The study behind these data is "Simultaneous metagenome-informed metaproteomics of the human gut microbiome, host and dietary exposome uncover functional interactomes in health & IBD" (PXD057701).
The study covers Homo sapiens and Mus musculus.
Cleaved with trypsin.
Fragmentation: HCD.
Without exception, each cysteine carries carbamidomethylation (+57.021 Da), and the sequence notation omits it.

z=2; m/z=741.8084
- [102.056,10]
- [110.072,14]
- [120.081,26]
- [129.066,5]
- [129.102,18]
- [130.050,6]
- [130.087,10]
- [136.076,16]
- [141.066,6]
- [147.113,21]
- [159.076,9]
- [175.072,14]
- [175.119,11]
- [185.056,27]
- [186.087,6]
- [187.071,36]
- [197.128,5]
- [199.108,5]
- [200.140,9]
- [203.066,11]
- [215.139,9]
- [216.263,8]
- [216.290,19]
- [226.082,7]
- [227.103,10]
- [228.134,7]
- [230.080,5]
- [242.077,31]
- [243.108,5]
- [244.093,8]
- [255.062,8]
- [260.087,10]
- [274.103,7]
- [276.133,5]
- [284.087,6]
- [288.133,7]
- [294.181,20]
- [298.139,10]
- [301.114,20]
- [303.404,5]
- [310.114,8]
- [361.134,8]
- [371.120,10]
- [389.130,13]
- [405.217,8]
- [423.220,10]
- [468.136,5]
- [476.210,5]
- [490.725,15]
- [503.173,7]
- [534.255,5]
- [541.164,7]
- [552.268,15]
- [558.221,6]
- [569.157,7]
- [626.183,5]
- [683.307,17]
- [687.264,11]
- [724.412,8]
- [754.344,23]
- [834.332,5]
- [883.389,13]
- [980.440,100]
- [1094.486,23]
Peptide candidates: {"DSGENPEAMEEFK": "confident"}
Theoretical neutral mass: 1481.5980 Da; Mass error: +2.8 ppm; Bond coverage: 11 of 12; From protein: Odorant-binding protein 2a (Obp2a, Q8K1H9); Protein's organism: Mus musculus; Neutral mass: 1481.602 Da; Order taken from the database: D1-S2
Explained peaks: 102.056 -> imm E | 120.081 -> imm F | 129.102 -> y(1)-H2O | 130.087 -> y(1)-NH3 | 147.113 -> y(1) | 159.076 -> int GE-CO | 175.072 -> a(2) | 185.056 -> b(2)-H2O | 187.071 -> int GE | 199.108 -> int PE-CO | 203.066 -> b(2) | 226.082 -> int EN-H2O | 227.103 -> int PE | 242.077 -> b(3)-H2O | 244.093 -> int EN | 260.087 -> b(3) | 274.103 -> int SGE | 294.181 -> y(2) | 298.139 -> int PEA | 301.114 -> int GEN | 361.134 -> a(4) | 371.120 -> b(4)-H2O | 389.130 -> b(4) | 405.217 -> y(3)-H2O | 423.220 -> y(3) | 490.725 -> y(8)++ | 503.173 -> b(5) | 534.255 -> y(4)-H2O | 552.268 -> y(4) | 558.221 -> int PEAME | 683.307 -> y(5) | 687.264 -> int PEAMEE | 754.344 -> y(6) | 883.389 -> y(7) | 980.440 -> y(8) | 1094.486 -> y(9)